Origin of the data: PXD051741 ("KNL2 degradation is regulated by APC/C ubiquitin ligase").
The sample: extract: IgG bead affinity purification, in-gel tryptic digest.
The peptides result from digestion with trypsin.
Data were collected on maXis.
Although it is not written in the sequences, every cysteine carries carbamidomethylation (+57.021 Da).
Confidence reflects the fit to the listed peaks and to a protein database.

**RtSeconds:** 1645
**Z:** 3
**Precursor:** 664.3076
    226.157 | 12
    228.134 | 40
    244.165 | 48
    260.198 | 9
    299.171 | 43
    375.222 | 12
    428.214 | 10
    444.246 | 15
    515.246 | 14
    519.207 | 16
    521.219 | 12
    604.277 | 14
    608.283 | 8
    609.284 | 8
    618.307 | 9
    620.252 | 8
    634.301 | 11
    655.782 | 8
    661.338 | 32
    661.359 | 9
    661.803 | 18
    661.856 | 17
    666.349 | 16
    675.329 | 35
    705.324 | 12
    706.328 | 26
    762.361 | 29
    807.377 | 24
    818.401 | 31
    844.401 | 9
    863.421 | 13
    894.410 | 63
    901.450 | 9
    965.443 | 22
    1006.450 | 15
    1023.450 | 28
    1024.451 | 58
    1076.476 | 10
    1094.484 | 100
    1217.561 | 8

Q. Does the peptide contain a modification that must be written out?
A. Reportable modification: yes; oxidation on M8.

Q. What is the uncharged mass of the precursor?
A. Take the m/z, subtract 1.00728, multiply what remains by 3, and you get 1989.901 Da.

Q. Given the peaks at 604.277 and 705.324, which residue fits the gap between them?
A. Observed 101.047, residue mass 101.048, matched to threonine (T).

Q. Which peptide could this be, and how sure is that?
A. KSDICTIM[+15.9949]YTSGTTGDPK
How sure: 99%

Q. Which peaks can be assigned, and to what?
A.
  244.165 y2+
  618.307 y6+
  675.329 y7+
  762.361 y8+
  863.421 y9+
  444.246 b4+
  604.277 b5+
  705.324 b6+
  818.401 b7+
  965.443 b8+
  226.157 y2-H2O+
  901.450 b8-CH4SO+

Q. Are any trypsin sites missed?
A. Yes; the enzyme missed 1, after K1.

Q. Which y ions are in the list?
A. y2, y6, y7, y8 and y9.

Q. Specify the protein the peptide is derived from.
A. Long chain acyl-CoA synthetase 4 (LACS4, Q9T0A0), residues 222 to 239; number of other genes with the same peptide: 3.

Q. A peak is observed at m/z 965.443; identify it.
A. It is b8+ at m/z 965.443: the first 8 residues (KSDICTIM), charge 1+.